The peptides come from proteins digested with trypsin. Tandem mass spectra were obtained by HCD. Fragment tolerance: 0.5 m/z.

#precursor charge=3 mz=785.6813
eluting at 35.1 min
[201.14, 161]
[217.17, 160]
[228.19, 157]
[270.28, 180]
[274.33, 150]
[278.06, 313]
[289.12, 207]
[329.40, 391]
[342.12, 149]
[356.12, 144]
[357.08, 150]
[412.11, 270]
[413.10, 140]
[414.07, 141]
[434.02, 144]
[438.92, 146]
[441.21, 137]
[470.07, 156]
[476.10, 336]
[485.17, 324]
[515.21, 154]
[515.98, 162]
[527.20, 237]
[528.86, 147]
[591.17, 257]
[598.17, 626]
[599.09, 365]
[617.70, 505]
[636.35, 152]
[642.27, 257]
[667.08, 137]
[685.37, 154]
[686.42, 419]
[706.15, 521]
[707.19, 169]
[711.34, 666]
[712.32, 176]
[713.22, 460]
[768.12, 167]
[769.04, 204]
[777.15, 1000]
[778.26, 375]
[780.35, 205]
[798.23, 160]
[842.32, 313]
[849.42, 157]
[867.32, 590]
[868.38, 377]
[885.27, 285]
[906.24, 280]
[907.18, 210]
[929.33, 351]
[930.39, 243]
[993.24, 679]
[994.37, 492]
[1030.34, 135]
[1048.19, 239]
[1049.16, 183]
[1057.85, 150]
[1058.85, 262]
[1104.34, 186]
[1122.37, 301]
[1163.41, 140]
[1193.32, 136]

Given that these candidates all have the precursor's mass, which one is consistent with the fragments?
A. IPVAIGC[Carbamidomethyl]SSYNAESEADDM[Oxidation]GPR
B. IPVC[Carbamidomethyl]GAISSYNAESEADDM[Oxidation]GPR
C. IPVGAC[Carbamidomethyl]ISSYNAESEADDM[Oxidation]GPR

Answer: B, IPVC[Carbamidomethyl]GAISSYNAESEADDM[Oxidation]GPR. Match counts for b and y ions: 13 for A, 16 for B and 14 for C.

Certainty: high
Peaks accounted for: 470.07 (b4); 476.10 (y4); 527.20 (b5); 591.17 (y5); 598.17 (b6); 617.70 (b12^2); 706.15 (y6); 707.19 (y6 13C); 711.34 (b7); 712.32 (b7 13C); 777.15 (y7); 778.26 (y7 13C); 798.23 (b8); 867.32 (b9-H2O); 868.38 (b9-H2O 13C); 885.27 (b9); 906.24 (y8); 907.18 (y8 13C); 993.24 (y9); 994.37 (y9 13C); 1030.34 (b10-H2O); 1104.34 (y10-H2O); 1122.37 (y10); 1193.32 (y11)